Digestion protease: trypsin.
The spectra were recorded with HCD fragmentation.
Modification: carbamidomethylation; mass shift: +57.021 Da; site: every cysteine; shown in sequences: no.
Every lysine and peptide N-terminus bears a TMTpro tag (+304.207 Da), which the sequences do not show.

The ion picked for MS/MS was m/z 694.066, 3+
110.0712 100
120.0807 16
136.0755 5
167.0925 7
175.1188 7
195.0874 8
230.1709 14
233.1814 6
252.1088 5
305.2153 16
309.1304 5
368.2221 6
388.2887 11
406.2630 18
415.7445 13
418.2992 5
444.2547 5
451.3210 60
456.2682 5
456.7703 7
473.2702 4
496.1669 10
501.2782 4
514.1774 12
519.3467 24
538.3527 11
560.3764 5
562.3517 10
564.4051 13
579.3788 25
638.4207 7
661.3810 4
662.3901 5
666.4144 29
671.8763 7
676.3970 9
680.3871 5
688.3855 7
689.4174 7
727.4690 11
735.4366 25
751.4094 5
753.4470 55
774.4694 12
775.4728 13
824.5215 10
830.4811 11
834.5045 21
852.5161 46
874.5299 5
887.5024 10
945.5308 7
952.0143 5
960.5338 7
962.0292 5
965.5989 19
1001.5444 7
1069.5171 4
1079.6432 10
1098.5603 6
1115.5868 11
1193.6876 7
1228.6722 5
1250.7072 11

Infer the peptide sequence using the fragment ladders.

The precursor ion at m/z 694.066 carries charge 3+, so its neutral mass is 2079.176 Da.

Reading from the C-terminal end, the y series starts at water plus a proton (19.018):
y1 451.3210: +432.3032 = K(+304.21)
y2 579.3788: +128.0578 = Q
y4 830.4811: +251.1023 = a mass that would fit H + N
y5 887.5024: +57.0213 = G
y6 1001.5444: +114.0420 = N
y7 1115.5868: +114.0424 = N
y8 1228.6722: +113.0854 = L/I
End of the y ladder to MH+: 851.51 = a stretch of undetermined residues

The b ions, taken from the N-terminus, build up from a proton (1.007):
b1 406.2630: +405.2557 = T with the terminal +304.21
b2 519.3467: +113.0837 = L/I
b3 666.4144: +147.0677 = F
b4 753.4470: +87.0326 = S
b5 852.5161: +99.0691 = V
b6 965.5989: +113.0828 = L/I
b7 1079.6432: +114.0443 = N
b8 1193.6876: +114.0444 = N
b9 1250.7072: +57.0196 = G

Result: TLFSVLNNG[251.1023 Da]QK, incomplete where a mass is shown. I and L are not distinguished.

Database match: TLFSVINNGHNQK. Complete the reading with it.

HN weighs 251.102, for the gap of 251.1023.
Total: 2079.172 Da calculated, 2079.176 Da from the precursor.

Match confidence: very high
Fragment annotation:
110.07  imm(H)
120.08  imm(F)
167.09  int. GH-CO
195.09  int. GH
252.11  int. HN
305.22  cleaved tag
309.13  int. NGH
406.26  b1
415.74  y4^2
444.25  y5^2
451.32  y1
501.28  y6^2
519.35  b2
562.35  y2-NH3
579.38  y2
638.42  a3
666.41  b3
676.40  y3-NH3
688.39  prec-NH3^3
735.44  b4-H2O
751.41  b11^2
753.45  b4
824.52  a5
830.48  y4
834.50  b5-H2O
852.52  b5
887.50  y5
965.60  b6
1001.54  y6
1079.64  b7
1098.56  y7-NH3
1115.59  y7
1193.69  b8
1228.67  y8
1250.71  b9